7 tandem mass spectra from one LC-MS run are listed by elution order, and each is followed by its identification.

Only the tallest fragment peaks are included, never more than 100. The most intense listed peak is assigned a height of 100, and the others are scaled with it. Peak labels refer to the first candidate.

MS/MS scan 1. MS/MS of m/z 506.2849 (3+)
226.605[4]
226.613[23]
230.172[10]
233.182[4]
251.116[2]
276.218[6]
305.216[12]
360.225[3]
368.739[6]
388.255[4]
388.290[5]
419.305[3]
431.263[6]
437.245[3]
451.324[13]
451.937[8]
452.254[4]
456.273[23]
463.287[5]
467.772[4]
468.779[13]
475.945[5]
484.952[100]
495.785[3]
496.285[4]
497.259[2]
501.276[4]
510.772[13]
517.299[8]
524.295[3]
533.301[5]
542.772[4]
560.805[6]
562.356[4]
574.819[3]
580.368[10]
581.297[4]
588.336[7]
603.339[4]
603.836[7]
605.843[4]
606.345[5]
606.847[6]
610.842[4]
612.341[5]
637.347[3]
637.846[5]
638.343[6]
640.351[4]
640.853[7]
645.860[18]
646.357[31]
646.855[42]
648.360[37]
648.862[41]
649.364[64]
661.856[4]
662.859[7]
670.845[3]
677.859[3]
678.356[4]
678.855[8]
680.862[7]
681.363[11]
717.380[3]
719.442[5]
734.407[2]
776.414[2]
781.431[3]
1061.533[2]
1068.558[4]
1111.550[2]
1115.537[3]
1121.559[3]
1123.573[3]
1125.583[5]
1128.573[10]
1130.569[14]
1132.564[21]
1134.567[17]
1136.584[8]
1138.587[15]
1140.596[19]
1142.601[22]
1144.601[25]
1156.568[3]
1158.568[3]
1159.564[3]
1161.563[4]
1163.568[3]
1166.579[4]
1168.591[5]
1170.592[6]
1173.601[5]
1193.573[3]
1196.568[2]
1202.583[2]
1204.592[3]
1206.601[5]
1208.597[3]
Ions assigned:
451.324,y1 +K(tmtpro)
580.368,y2 +E
368.739,y3++ +R
468.779,y5++ +AE
533.301,y6++ +E
452.254,b1 +(tmtpro)-M(ox)
581.297,b2 +E
562.356,y2-H2O
719.442,y3-NH3
360.225,y3-NH3++
524.295,y6-H2O++
517.299,b2-CH4SO
588.336,b3-CH4SO
717.380,b4-CH4SO
484.952,parent-CH4SO+++
305.216,tag ion
Best candidate: (tmtpro)-M(ox)EAEREK(tmtpro) 0.90

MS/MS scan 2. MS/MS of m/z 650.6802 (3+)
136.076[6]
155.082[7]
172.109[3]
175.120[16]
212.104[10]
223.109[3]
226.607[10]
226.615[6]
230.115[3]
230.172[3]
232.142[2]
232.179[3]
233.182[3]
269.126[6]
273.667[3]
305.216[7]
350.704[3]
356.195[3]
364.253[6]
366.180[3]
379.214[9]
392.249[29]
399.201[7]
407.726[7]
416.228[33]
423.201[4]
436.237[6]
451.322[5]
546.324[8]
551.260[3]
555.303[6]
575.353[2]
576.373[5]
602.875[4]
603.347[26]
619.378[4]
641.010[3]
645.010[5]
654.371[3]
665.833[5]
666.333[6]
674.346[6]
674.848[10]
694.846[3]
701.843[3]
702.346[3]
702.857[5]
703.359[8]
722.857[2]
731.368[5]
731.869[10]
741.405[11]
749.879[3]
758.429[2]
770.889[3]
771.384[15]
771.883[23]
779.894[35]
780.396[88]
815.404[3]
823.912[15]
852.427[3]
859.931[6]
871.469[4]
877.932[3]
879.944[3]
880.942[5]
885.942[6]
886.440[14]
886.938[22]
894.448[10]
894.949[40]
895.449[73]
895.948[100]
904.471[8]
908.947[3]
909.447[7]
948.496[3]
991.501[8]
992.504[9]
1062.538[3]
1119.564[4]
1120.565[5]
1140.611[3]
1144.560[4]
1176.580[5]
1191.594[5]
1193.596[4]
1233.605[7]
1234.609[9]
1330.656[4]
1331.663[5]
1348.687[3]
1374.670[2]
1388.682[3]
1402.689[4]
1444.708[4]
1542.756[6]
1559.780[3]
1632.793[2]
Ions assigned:
175.120,y1 +R
232.142,y2 +G
416.228,y4 +PS
758.429,y7 +SVR
674.346,y14++
702.857,y15++ +G
731.368,y16++ +G
779.894,y17++ +P
392.249,b1 +(tmtpro)-S
546.324,b3 +PG
603.347,b4 +G
871.469,b8
399.201,y4-NH3
555.303,y5-NH3
654.371,y6-NH3
741.405,y7-NH3
904.471,y8-NH3
991.501,y9-NH3
1062.538,y10-NH3
1119.564,y11-NH3
1176.580,y12-NH3
1233.605,y13-NH3
1330.656,y14-NH3
665.833,y14-NH3++
1444.708,y16-NH3
722.857,y16-NH3++
770.889,y17-H2O++
771.384,y17-NH3++
879.944,b17-NH3++
364.253,a1
575.353,a4
645.010,parent-NH3+++
212.104,PGG internal
269.126,GGPG internal
366.180,PGGPG internal
423.201,PGGPGG internal
136.076,immonium Y
305.216,tag ion
666.333,y14-NH3++ M+1
703.359,y15++ M+1
731.869,y16++ M+1
771.883,y17-NH3++ M+1
992.504,y9-NH3 M+1
1120.565,y11-NH3 M+1
1234.609,y13-NH3 M+1
1331.663,y14-NH3 M+1
Best candidate: (tmtpro)-SPGGPGGGASYSVRPSGR 0.99

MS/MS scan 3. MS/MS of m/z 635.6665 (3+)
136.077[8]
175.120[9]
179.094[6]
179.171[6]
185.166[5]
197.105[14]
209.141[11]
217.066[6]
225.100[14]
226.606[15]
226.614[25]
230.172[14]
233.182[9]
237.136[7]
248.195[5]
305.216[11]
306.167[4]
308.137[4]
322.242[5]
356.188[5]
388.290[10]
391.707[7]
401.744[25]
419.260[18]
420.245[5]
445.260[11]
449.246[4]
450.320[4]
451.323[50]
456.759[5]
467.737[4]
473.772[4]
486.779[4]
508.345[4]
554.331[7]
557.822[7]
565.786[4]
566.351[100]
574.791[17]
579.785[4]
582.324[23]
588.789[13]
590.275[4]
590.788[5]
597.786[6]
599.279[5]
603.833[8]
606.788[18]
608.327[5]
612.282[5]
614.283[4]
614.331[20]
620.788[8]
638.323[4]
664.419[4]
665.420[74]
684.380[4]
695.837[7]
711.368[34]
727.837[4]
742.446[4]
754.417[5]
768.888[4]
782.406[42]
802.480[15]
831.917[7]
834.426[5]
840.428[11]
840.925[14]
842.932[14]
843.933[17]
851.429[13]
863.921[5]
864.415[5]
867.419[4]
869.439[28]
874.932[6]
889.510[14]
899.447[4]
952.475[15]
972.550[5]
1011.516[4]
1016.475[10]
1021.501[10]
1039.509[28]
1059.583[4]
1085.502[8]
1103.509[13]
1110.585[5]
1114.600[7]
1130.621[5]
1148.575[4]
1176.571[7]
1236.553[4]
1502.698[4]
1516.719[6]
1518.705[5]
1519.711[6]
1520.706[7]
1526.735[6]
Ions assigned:
451.323,y1 +K(tmtpro)
566.351,y2 +D
665.420,y3 +V
802.480,y4 +H
401.744,y4++
889.510,y5 +S
445.260,y5++
419.260,b1 +(tmtpro)-N
582.324,b2 +Y
711.368,b3 +E
782.406,b4 +A
869.439,b5 +S
1016.475,b6 +M(ox)
1103.509,b7 +S
620.788,b8++ +H
727.837,b10++ +VD
972.550,y6-CH4SO
1059.583,y7-CH4SO
1130.621,y8-CH4SO
851.429,b5-H2O
952.475,b6-CH4SO
1039.509,b7-CH4SO
1085.502,b7-H2O
1176.571,b8-CH4SO
554.331,a2
614.331,parent-CH4SO+++
197.105,SH-CO internal
209.141,HV-CO internal
225.100,SH internal
237.136,HV internal
136.077,immonium Y
305.216,tag ion
Best candidate: (tmtpro)-NYEASM(ox)SHVDK(tmtpro) 0.99

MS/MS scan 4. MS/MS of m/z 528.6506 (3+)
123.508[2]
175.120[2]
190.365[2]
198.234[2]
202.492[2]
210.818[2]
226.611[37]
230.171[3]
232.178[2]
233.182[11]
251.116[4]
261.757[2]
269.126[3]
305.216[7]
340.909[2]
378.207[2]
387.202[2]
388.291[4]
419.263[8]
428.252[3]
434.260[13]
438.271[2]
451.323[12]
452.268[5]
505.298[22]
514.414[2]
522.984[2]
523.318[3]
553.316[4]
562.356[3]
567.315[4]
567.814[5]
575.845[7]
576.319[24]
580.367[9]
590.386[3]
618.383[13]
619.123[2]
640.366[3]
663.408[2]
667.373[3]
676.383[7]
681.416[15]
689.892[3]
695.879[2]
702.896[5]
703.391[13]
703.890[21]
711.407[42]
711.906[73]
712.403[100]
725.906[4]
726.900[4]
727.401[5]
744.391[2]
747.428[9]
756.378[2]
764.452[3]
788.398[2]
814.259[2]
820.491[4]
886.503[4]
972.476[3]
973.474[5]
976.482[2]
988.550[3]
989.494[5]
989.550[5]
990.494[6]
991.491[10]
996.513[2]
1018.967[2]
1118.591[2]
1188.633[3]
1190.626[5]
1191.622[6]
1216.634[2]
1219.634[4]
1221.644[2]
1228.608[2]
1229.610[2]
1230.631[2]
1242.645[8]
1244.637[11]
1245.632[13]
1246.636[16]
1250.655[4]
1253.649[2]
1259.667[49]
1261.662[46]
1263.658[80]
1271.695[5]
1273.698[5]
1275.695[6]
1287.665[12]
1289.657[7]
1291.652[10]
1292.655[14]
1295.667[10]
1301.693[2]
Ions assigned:
451.323,y1 +K(tmtpro)
580.367,y2 +E
681.416,y3 +T
419.263,y4++ +R
575.845,y7++ +ALE
434.260,b1 +(tmtpro)-E
505.298,b2 +A
618.383,b3 +L
747.428,b4 +E
452.268,b5++ +R
567.315,b7++ +TE
562.356,y2-H2O
663.408,y3-H2O
820.491,y4-NH3
886.503,b5-NH3
590.386,a3
305.216,tag ion
567.814,b7++ M+1
Best candidate: (tmtpro)-EALERTEK(tmtpro) 0.90

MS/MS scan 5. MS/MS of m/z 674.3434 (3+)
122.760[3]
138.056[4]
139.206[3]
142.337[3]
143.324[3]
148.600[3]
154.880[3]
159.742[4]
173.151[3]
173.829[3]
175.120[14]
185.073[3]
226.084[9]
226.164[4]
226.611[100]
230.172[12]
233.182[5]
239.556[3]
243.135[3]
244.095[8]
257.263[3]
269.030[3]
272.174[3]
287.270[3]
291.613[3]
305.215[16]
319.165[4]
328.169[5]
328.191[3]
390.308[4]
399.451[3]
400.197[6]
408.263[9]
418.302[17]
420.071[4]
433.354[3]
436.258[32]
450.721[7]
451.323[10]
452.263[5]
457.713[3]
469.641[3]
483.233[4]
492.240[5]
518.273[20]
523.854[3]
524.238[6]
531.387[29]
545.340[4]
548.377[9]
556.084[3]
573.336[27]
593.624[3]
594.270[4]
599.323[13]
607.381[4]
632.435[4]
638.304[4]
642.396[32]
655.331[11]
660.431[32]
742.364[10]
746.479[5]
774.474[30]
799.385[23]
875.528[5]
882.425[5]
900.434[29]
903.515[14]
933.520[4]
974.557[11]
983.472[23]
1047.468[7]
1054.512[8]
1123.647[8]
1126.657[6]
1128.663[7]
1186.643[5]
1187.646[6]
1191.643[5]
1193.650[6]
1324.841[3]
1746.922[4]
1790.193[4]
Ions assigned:
175.120,y1 +R
518.273,y4 +TQN
655.331,y5 +H
328.169,y5++
742.364,y6 +S
799.385,y7 +G
400.197,y7++
900.434,y8 +T
450.721,y8++
1047.468,y9 +M(ox)
524.238,y9++
418.302,b1 +(tmtpro)-L
531.387,b2 +L
660.431,b3 +E
774.474,b4 +N
903.515,b5 +E
974.557,b6 +A
638.304,y5-NH3
319.165,y5-H2O++
882.425,y8-H2O
983.472,y9-CH4SO
492.240,y9-CH4SO++
1054.512,y10-CH4SO
390.308,a1
632.435,a3
746.479,a4
305.215,tag ion
Best candidate: (tmtpro)-LLENEAM(ox)TGSHTQNR 0.99

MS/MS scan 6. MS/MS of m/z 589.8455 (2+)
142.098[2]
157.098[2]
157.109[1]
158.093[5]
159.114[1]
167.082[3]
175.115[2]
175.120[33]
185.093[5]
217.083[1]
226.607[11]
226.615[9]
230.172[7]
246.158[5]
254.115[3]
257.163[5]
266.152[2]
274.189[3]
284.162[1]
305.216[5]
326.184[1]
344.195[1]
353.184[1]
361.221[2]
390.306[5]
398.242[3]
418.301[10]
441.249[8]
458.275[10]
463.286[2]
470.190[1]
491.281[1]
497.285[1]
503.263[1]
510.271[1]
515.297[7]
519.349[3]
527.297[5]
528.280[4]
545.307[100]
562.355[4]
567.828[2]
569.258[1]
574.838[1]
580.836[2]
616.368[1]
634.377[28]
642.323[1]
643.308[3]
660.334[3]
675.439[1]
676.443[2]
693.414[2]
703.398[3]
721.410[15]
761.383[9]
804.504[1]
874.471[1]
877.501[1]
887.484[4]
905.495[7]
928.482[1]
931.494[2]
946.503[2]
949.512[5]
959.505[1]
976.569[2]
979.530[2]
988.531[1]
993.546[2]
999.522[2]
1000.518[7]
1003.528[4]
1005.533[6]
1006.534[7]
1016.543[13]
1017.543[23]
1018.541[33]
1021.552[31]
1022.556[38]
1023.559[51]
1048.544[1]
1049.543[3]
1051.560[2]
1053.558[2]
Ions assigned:
175.120,y1 +R
274.189,y2 +V
361.221,y3 +S
458.275,y4 +P
545.307,y5 +S
660.334,y6 +D
761.383,y7 +T
418.301,b1 +(tmtpro)-I
519.349,b2 +T
634.377,b3 +D
721.410,b4 +S
905.495,b6 +PS
157.109,y1-H2O
158.093,y1-NH3
257.163,y2-NH3
344.195,y3-NH3
441.249,y4-NH3
527.297,y5-H2O
528.280,y5-NH3
642.323,y6-H2O
643.308,y6-NH3
616.368,b3-H2O
703.398,b4-H2O
887.484,b6-H2O
390.306,a1
693.414,a4
877.501,a6
580.836,parent-H2O++
157.098,SP-CO internal
167.082,SP-H2O internal
185.093,SP internal
217.083,TD internal
266.152,PSV-H2O internal
284.162,PSV internal
305.216,tag ion
Best candidate: (tmtpro)-ITDSPSVR 0.99

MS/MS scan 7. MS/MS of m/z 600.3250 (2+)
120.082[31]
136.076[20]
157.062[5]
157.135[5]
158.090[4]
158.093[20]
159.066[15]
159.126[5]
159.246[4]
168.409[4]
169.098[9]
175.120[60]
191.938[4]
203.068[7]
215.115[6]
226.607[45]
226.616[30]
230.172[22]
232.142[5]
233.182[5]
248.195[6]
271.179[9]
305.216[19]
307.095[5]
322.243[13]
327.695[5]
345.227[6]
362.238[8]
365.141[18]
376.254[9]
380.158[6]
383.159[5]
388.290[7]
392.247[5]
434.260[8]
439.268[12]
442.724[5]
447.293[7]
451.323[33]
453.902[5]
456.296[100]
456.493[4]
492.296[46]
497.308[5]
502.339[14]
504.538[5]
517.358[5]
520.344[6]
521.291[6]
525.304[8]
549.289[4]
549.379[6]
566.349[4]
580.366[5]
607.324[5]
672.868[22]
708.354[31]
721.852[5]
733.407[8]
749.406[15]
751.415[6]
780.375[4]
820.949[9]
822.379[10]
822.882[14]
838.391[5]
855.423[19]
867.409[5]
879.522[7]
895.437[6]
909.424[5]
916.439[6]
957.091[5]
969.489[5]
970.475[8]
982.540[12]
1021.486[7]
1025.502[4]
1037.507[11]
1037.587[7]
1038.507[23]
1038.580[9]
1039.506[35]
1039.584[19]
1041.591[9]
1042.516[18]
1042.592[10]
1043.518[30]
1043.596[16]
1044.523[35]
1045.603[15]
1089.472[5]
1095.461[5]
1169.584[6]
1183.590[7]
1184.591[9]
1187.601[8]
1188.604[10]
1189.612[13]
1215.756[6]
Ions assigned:
175.120,y1 +R
232.142,y2 +G
345.227,y3 +I
492.296,y4 +F
607.324,y5 +D
392.247,b1 +(tmtpro)-S
708.354,b4 +SND
855.423,b5 +F
158.093,y1-NH3
215.115,y2-NH3
838.391,b5-NH3
120.082,immonium F
305.216,tag ion
Best candidate: (tmtpro)-SSNDFIGR 0.99

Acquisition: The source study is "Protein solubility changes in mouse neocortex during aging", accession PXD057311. Biological source: Mus musculus. Proteolysis: trypsin. Mass spectrometer Orbitrap Exploris 480, fragmentation HCD.